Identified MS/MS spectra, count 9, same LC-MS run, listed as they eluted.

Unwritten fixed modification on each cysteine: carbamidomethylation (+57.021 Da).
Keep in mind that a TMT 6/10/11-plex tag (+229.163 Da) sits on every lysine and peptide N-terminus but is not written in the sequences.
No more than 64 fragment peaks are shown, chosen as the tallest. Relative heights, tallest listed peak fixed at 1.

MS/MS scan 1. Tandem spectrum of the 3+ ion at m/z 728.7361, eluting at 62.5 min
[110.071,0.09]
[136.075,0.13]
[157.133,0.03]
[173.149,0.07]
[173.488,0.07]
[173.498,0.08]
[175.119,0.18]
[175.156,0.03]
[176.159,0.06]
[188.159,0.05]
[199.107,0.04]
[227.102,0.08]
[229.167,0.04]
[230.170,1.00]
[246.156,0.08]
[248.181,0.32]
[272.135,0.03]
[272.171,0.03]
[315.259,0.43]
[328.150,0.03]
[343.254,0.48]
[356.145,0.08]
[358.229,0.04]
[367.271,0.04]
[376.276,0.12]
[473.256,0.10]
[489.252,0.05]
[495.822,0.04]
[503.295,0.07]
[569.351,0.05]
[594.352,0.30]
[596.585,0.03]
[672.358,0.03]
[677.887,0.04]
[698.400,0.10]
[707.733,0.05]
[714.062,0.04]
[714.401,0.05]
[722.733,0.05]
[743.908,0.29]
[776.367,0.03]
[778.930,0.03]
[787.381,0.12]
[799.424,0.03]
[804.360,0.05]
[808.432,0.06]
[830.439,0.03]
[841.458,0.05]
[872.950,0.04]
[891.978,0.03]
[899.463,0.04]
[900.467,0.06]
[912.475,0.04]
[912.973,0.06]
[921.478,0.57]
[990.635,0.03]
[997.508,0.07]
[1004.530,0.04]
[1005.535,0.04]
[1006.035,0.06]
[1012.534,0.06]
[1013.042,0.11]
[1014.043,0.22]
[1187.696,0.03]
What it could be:
* IPEEPSDKTPETINR | 0.99
Elemental formula: C89[13C]8H160N22[15N]2O32
Calculated mass: 2183.1840 Da
Residues the ladder does not order: P5-D7, T9-E11, I13-N14
Marked peaks:
m/z 230.170: cleaved tag
m/z 921.478: y14^2+
m/z 343.254: b1
m/z 315.259: a1
m/z 594.352: y8^2+
m/z 743.908: y11^2+
m/z 175.119: y1
m/z 698.400: b4
m/z 227.102: int. PE
m/z 356.145: int. PEE
m/z 503.295: y4
m/z 997.508: b7
m/z 808.432: y12^2+
m/z 912.973: y14-18^2+ 13C
m/z 722.733: precursor-18^3+
m/z 841.458: b11^2+
m/z 569.351: b3
m/z 912.475: y14-18^2+
m/z 199.107: int. TP
m/z 872.950: y13^2+
m/z 677.887: b8^2+
m/z 272.135: y2-17
m/z 830.439: y7
m/z 328.150: int. TPE
m/z 891.978: b12^2+
m/z 799.424: y12-18^2+
m/z 1187.696: y8

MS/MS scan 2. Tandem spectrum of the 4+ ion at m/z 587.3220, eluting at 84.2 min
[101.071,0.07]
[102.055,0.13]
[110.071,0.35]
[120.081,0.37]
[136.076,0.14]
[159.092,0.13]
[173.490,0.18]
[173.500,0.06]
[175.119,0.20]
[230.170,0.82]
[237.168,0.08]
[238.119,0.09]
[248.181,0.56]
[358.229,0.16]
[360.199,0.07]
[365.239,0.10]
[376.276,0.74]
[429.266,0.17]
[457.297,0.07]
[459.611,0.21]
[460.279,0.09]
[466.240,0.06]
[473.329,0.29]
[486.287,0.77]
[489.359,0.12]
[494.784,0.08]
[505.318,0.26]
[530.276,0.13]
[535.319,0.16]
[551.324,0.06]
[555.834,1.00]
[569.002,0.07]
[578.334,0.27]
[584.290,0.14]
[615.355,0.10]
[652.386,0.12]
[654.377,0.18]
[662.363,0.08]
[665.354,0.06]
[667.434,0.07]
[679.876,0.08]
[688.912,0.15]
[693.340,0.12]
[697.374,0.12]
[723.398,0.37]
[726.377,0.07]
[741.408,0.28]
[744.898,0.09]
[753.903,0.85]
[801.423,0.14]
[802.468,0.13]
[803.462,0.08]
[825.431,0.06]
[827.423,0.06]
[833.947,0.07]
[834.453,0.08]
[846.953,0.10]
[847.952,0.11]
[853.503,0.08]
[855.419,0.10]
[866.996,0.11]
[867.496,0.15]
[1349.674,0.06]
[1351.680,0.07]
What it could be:
* QAGPASVPLRTEEEFEK | 0.99
Elemental formula: C98[13C]8H170N24[15N]2O33
Calculated mass: 2345.2633 Da
Residues the ladder does not order: P4-A5, P8-E14
Marked peaks:
m/z 753.903: y10^2+
m/z 230.170: cleaved tag
m/z 486.287: b3
m/z 376.276: y1
m/z 120.081: F immonium
m/z 723.398: b6-18
m/z 741.408: b6
m/z 505.318: y2
m/z 654.377: b5
m/z 429.266: b2
m/z 358.229: b1
m/z 102.055: E immonium
m/z 652.386: y3
m/z 847.952: b14^2+
m/z 846.953: y12^2+
m/z 744.898: y10-18^2+
m/z 101.071: Q immonium
m/z 726.377: int. PLRTEE
Probable second peptide in the scan: KKMEGDLNEMEIQLSHANR, 5+, precursor 586.92. Ions: y1 175.119, y3 360.199, y5 584.290, y6 697.374, y7 825.431

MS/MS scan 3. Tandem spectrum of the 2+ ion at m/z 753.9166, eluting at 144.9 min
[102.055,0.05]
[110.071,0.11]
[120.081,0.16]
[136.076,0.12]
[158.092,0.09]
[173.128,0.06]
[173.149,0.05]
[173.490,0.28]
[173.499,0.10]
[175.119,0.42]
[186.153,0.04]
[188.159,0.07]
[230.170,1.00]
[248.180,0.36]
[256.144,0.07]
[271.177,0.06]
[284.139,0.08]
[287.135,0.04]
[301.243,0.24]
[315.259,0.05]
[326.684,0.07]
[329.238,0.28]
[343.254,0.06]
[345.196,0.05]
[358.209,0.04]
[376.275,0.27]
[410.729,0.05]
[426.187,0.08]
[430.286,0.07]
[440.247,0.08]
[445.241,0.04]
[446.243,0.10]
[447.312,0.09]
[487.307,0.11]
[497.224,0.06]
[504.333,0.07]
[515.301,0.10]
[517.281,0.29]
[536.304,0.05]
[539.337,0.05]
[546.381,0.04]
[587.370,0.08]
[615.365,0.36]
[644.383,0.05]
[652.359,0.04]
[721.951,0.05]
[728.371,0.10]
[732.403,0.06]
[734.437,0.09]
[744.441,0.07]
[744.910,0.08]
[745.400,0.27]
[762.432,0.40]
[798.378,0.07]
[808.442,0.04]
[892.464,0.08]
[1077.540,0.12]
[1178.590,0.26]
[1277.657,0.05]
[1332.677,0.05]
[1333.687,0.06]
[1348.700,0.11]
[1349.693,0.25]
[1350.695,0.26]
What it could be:
* VTGQFPWSSLR | 0.99
Elemental formula: C67[13C]4H108N17[15N]O18
Calculated mass: 1505.8194 Da
Residues the ladder does not order: P6-L10
Marked peaks:
m/z 230.170: cleaved tag
m/z 175.119: y1
m/z 762.432: b5
m/z 615.365: b4
m/z 329.238: b1
m/z 745.400: y6
m/z 1178.590: y10
m/z 301.243: a1
m/z 120.081: F immonium
m/z 1077.540: y9
m/z 487.307: b3
m/z 728.371: y6-17
m/z 734.437: a5
m/z 158.092: y1-17
m/z 587.370: a4
m/z 892.464: y7
m/z 744.910: precursor-18^2+
m/z 430.286: b2
m/z 271.177: y2-17
m/z 287.135: int. TGQ
m/z 358.209: y3-17
m/z 445.241: y4-17

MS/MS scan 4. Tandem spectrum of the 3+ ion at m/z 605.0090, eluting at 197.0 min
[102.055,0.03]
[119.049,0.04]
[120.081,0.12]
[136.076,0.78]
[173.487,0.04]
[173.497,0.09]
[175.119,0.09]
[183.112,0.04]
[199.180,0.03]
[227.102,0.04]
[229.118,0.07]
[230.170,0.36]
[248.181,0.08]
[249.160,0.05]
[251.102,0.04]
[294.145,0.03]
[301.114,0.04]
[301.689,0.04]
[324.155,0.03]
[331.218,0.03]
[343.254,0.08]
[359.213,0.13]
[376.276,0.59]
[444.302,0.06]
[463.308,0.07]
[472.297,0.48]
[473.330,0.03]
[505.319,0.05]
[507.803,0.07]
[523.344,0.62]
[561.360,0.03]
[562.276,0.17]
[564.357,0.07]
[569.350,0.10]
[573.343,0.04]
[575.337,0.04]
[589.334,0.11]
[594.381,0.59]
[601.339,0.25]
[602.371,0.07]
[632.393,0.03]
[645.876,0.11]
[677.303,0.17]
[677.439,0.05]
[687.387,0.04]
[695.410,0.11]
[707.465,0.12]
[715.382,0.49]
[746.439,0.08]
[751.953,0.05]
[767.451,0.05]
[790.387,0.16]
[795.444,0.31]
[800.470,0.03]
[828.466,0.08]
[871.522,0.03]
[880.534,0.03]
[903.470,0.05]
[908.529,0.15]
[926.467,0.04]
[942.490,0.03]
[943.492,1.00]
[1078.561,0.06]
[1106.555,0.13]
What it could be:
* ELENLDYLAFK | 0.99
Elemental formula: C79[13C]8H135N15[15N]2O24
Calculated mass: 1812.0075 Da
Residues the ladder does not order: none
Marked peaks:
m/z 943.492: b6
m/z 136.076: Y immonium
m/z 523.344: y2
m/z 376.276: y1
m/z 594.381: y3
m/z 715.382: b4
m/z 472.297: b2
m/z 230.170: cleaved tag
m/z 601.339: b3
m/z 1106.555: b7
m/z 359.213: b1
m/z 707.465: y4
m/z 120.081: F immonium
m/z 828.466: b5
m/z 229.118: int. LD
m/z 1078.561: a7
m/z 444.302: a2
m/z 926.467: b6-17
m/z 687.387: a4
m/z 573.343: a3
m/z 800.470: a5
m/z 331.218: a1
m/z 102.055: E immonium
Probable second peptide in the scan: LEPPELILDANMAR, 3+, precursor 604.33. Ions: y1 175.119, y5 562.276, b3 569.350, y6 677.303, y7 790.387, b5 795.444, y8 903.470, b6 908.529

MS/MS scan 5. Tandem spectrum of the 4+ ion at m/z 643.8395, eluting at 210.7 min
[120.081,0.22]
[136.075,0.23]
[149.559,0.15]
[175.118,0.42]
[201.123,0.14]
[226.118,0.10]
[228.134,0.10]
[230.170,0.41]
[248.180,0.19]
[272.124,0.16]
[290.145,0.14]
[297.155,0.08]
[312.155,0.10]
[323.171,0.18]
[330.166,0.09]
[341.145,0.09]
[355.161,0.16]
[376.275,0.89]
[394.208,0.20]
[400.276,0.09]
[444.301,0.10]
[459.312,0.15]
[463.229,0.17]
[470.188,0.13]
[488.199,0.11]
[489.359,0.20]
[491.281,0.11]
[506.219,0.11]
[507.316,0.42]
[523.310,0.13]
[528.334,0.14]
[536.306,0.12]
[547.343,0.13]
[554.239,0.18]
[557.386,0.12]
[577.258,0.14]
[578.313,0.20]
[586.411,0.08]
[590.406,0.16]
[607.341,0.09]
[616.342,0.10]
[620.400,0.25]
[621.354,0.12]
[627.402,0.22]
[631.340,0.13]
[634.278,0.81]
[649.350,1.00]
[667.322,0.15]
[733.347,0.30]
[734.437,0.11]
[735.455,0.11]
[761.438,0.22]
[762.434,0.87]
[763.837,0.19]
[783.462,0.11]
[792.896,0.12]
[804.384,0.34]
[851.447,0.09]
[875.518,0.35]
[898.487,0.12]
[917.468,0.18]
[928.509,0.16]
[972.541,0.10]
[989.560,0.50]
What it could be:
* NFSAIINPPQACILAVGASEDR | 0.99
Elemental formula: C109[13C]4H183N30[15N]O35S
Calculated mass: 2571.3318 Da
Residues the ladder does not order: N1-F2, P8-I13, S19-E20
Marked peaks:
m/z 649.350: b4
m/z 762.434: b5
m/z 634.278: y6
m/z 989.560: b7
m/z 175.118: y1
m/z 230.170: cleaved tag
m/z 875.518: b6
m/z 804.384: y8
m/z 733.347: y7
m/z 120.081: F immonium
m/z 394.208: int. PPQA
m/z 578.313: b3
m/z 554.239: int. PPQAC
m/z 323.171: int. PPQ
m/z 917.468: y9
m/z 667.322: int. PPQACI
m/z 577.258: y5
m/z 290.145: y2
m/z 631.340: b4-18
m/z 621.354: a4
m/z 491.281: b2
m/z 506.219: y4
m/z 734.437: a5
m/z 228.134: int. IN
m/z 226.118: int. PQ
m/z 972.541: b7-17
m/z 297.155: int. PQA

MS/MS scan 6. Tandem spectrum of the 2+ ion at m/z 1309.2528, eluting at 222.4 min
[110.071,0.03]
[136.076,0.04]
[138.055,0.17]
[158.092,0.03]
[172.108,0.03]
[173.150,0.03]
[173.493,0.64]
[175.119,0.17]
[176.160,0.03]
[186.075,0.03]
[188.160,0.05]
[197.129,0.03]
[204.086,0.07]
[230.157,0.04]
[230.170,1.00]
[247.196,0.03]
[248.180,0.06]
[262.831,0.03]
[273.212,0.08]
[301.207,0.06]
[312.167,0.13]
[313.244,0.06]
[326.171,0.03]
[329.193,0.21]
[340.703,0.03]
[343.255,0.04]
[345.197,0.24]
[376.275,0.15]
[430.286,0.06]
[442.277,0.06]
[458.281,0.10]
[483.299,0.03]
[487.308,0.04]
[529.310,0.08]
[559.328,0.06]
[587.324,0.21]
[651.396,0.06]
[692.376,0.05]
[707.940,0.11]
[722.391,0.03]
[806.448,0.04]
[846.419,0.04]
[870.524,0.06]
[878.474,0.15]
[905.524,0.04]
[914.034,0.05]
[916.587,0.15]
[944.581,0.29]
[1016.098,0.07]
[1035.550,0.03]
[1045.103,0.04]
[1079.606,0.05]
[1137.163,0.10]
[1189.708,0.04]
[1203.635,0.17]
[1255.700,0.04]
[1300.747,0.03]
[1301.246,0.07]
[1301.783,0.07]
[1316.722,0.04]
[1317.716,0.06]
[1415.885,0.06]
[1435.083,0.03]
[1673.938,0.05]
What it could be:
* DLEKPFLLPVESVYSIPGR | 0.99
Elemental formula: C117[13C]8H199N25[15N]2O33
Calculated mass: 2616.4933 Da
Residues the ladder does not order: P5-L7, P9-E11, P17-G18
Marked peaks:
m/z 230.170: cleaved tag
m/z 944.581: b4
m/z 345.197: b1
m/z 329.193: y3
m/z 587.324: b3
m/z 1203.635: y11
m/z 175.119: y1
m/z 916.587: a4
m/z 878.474: y8
m/z 312.167: y3-17
m/z 1137.163: y18^2+
m/z 458.281: b2
m/z 529.310: y5
m/z 1016.098: y16^2+
m/z 1301.783: b7
m/z 1301.246: precursor-17^2+ 13C
m/z 870.524: b11^2+
m/z 442.277: y4
m/z 1317.716: y12 13C
m/z 559.328: a3
m/z 430.286: a2
m/z 914.034: b12^2+
m/z 1079.606: b15-18^2+
m/z 1673.938: y15
m/z 692.376: y6
m/z 487.308: int. EK
m/z 1316.722: y12
m/z 1045.103: b14^2+
m/z 136.076: Y immonium
m/z 905.524: b12-17^2+
m/z 1300.747: precursor-17^2+
m/z 197.129: int. PV
m/z 326.171: int. PVE
m/z 158.092: y1-17

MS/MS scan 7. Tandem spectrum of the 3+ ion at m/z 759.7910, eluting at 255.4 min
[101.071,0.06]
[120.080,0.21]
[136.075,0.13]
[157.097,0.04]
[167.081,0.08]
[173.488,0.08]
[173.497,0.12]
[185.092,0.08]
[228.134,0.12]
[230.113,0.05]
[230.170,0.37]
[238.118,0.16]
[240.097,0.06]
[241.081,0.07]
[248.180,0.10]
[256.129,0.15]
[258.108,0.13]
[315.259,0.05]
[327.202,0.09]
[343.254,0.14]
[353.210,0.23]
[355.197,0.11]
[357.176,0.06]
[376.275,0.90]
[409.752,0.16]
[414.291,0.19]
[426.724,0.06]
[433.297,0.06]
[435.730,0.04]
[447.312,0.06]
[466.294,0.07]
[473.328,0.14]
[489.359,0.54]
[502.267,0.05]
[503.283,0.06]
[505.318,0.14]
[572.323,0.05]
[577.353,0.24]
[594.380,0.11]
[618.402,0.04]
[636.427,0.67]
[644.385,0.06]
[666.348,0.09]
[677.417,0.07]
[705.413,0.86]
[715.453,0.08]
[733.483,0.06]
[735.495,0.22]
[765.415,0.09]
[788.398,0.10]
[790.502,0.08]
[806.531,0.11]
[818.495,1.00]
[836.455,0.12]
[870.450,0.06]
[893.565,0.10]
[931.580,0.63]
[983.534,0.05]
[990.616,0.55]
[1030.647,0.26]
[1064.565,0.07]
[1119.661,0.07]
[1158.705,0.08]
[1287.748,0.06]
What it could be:
* IAYQLLVQEPSAVFIK | 0.99
Elemental formula: C103[13C]8H179N21[15N]2O27
Calculated mass: 2276.3550 Da
Residues the ladder does not order: none
Marked peaks:
m/z 818.495: b5
m/z 376.275: y1
m/z 705.413: b4
m/z 636.427: y3
m/z 931.580: b6
m/z 990.616: y7
m/z 489.359: y2
m/z 230.170: cleaved tag
m/z 1030.647: b7
m/z 577.353: b3
m/z 735.495: y4
m/z 120.080: F immonium
m/z 414.291: b2
m/z 238.118: int. PSA-18
m/z 256.129: int. PSA
m/z 343.254: b1
m/z 258.108: int. QE
m/z 136.075: Y immonium
m/z 228.134: int. VQ
m/z 806.531: y5
m/z 355.197: int. PSAV
m/z 893.565: y6
m/z 167.081: int. PS-18
m/z 790.502: a5
m/z 1158.705: b8
m/z 185.092: int. PS
m/z 677.417: a4
m/z 1119.661: y8
m/z 101.071: Q immonium
m/z 240.097: int. QE-18
m/z 1287.748: b9
m/z 357.176: int. VQE
m/z 315.259: a1
m/z 230.113: int. QE-28
m/z 502.267: int. PSAVF
m/z 157.097: int. PS-28

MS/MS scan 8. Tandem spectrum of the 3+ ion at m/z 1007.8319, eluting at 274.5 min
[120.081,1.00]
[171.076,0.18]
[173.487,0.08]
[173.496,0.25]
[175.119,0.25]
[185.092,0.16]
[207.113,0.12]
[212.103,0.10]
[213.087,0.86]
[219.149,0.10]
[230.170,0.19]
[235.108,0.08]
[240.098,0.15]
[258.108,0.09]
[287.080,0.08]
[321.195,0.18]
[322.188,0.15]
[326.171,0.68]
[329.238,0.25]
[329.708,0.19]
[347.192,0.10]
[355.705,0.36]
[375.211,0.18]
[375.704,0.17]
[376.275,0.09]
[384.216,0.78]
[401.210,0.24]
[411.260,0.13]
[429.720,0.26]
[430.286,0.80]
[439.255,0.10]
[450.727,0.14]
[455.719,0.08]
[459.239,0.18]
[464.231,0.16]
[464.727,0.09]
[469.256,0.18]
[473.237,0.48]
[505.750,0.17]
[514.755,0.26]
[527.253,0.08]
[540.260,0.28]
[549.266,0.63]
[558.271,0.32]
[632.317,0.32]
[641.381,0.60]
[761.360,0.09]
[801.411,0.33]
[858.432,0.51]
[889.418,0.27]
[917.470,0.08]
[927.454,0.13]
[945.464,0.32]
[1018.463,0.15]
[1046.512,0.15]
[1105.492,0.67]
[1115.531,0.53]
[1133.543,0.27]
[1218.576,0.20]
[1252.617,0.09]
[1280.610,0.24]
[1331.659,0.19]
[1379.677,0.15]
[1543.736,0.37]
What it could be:
* VTPNCGSTSFVVPDLISEQEYFFR | 0.99
Elemental formula: C134[13C]4H206N31[15N]O42S
Calculated mass: 3020.4793 Da
Residues the ladder does not order: P3-N4, P13-D14
Marked peaks:
m/z 120.081: F immonium
m/z 213.087: int. PD
m/z 430.286: b2
m/z 326.171: int. PDL
m/z 1105.492: y8
m/z 641.381: b4
m/z 1115.531: b9-18
m/z 858.432: b6
m/z 1543.736: y12
m/z 801.411: b5
m/z 632.317: y4
m/z 945.464: b7
m/z 889.418: y6
m/z 1133.543: b9
m/z 175.119: y1
m/z 329.238: b1
m/z 1280.610: b10
m/z 1218.576: y9
m/z 1331.659: y10
m/z 230.170: cleaved tag
m/z 469.256: y3
m/z 185.092: int. PD-28
m/z 322.188: y2
m/z 240.098: int. EQ-18
m/z 1046.512: b8
m/z 1379.677: b11
m/z 1018.463: y7
m/z 927.454: b7-18
m/z 207.113: int. SF-28
m/z 439.255: int. PDLI
m/z 212.103: int. PN
m/z 761.360: y5
m/z 1252.617: a10
m/z 258.108: int. EQ
m/z 917.470: a7
m/z 235.108: int. SF

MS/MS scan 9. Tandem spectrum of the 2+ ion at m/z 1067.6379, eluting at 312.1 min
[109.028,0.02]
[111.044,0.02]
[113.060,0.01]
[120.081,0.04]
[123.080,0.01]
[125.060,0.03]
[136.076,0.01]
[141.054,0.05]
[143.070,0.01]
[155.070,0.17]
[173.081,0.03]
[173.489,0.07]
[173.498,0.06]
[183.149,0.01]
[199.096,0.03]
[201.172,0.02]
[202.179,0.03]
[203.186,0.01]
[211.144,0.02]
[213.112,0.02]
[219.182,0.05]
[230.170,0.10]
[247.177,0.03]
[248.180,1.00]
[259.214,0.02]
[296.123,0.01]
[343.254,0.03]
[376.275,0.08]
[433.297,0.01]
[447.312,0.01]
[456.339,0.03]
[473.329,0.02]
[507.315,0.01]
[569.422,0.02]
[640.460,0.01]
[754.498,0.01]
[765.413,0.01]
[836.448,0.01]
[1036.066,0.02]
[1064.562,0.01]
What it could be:
* ILLANFLAQTEALMK | 0.90
Elemental formula: C93[13C]8H170N20[15N]2O25S
Calculated mass: 2133.2637 Da
Residues the ladder does not order: F6-L13
Marked peaks:
m/z 230.170: cleaved tag
m/z 376.275: y1
m/z 120.081: F immonium
m/z 343.254: b1
m/z 456.339: b2
m/z 569.422: b3
m/z 754.498: b5
m/z 507.315: y2
m/z 640.460: b4

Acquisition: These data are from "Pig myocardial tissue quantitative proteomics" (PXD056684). Material from Sus scrofa domesticus was analysed. Cleavage enzyme: trypsin. The peptide ions were fragmented by HCD; the mass spectrometer was Orbitrap Fusion.